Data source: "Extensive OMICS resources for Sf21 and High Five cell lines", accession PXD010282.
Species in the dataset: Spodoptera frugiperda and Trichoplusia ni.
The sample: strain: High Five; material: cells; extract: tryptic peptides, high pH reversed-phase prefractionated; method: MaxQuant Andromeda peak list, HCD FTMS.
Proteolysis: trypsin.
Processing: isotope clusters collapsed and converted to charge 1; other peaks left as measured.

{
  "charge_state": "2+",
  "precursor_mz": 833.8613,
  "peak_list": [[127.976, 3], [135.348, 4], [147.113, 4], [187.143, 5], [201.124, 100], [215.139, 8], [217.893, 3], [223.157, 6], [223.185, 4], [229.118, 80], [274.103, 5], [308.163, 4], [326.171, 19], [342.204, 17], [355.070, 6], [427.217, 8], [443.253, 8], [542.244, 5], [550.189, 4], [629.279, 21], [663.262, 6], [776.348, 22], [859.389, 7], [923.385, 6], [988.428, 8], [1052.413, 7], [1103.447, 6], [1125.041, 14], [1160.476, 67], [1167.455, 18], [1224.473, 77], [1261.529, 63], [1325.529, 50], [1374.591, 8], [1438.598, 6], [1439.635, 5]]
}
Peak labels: 147.113 [y1] | 923.385 [y7] | 1052.413 [y8] | 1167.455 [y9] | 1224.473 [y10] | 1325.529 [y11] | 663.262 [y11++] | 1438.598 [y12] | 776.348 [y13++] | 229.118 [b2] | 342.204 [b3] | 443.253 [b4] | 201.124 [a2] | 187.143 [internal IT-CO] | 215.139 [internal IT] | 274.103 [internal TGD]
Best hit: DIITGDEM[Dioxidation]FSDTYK (0.85); or anything else (0.15)
Mods: dioxidation on M8
Calculated monoisotopic mass: 1665.7080 Da
Neutral mass: 1665.708 Da